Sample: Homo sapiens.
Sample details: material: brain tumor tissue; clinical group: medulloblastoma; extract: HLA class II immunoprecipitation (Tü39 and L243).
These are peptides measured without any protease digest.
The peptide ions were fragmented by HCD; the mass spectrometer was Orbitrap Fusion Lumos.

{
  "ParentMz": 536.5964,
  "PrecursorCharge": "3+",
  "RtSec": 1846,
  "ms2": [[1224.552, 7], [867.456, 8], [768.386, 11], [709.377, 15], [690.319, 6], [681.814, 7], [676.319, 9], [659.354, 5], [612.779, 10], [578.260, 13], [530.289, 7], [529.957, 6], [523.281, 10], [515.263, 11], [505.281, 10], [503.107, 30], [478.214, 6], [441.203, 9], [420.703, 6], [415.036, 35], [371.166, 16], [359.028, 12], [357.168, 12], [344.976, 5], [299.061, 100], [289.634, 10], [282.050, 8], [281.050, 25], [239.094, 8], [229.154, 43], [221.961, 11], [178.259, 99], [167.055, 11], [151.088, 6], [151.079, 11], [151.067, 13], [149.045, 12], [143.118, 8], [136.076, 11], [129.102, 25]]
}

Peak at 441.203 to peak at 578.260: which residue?
The interval measures 137.057 and matches histidine (H), residue mass 137.059.

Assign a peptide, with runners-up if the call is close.
M[Oxidation]RHHYVDSISHPL
Reliability: very high, 99%

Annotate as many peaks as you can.
mz,ion
136.076,imm. Y
229.154,y2
289.634,b4 2+
371.166,b5 2+
420.703,b6 2+
441.203,b3
478.214,b7 2+
515.263,precursor-CH4SO 3+
578.260,b4
612.779,b10-H2O 2+
690.319,b11 2+
768.386,y7
867.456,y8
1224.552,b10-H2O

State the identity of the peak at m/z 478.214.
The peak at m/z 478.214 belongs to b7 2+, i.e. the first 7 residues (MRHHYVD), charge 2+.

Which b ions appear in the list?
b3, b4, b5, b6, b7 and b11.

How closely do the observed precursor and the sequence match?
Theoretical m/z = 536.5964, thus error = 0.0 ppm.

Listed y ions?
y2, y7 and y8.